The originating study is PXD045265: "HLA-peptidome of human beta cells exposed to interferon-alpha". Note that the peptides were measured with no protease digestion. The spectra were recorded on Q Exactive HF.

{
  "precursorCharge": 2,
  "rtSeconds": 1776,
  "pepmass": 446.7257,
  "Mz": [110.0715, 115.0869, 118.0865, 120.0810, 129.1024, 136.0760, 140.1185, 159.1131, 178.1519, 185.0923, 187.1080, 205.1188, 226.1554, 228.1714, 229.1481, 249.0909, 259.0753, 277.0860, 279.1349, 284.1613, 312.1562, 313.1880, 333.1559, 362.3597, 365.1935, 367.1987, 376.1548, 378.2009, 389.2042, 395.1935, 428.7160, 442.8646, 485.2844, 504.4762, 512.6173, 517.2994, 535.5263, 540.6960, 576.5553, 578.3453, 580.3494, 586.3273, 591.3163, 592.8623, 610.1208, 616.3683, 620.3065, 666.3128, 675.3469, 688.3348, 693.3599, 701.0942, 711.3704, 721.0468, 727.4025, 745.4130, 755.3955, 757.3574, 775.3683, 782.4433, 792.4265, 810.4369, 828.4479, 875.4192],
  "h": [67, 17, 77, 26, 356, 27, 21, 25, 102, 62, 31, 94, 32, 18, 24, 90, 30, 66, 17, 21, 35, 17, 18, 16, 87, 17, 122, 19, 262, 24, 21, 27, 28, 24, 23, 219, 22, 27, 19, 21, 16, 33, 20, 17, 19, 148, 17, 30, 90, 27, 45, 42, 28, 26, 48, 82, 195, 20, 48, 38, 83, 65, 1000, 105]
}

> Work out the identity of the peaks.
118.0865 y1+
187.1080 y2-H2O+
205.1188 y2+
249.0909 a2+
259.0753 b2-H2O+
277.0860 b2+
312.1562 b3-CH4SO+
313.1880 KPS internal
376.1548 b3+
389.2042 y4+
517.2994 y5+
616.3683 y6+
688.3348 b6+
711.3704 b7-CH4SO+
727.4025 y7-H2O+
745.4130 y7+
757.3574 b7-H2O+
775.3683 b7+

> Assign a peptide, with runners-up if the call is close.
M[+15.9949]EVKPSSV (prob. 0.99)

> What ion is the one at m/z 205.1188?
You are looking at y2+ at m/z 205.1188, which corresponds to the last 2 residues (SV), charge 1+.

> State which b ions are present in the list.
b2, b3, b6 and b7.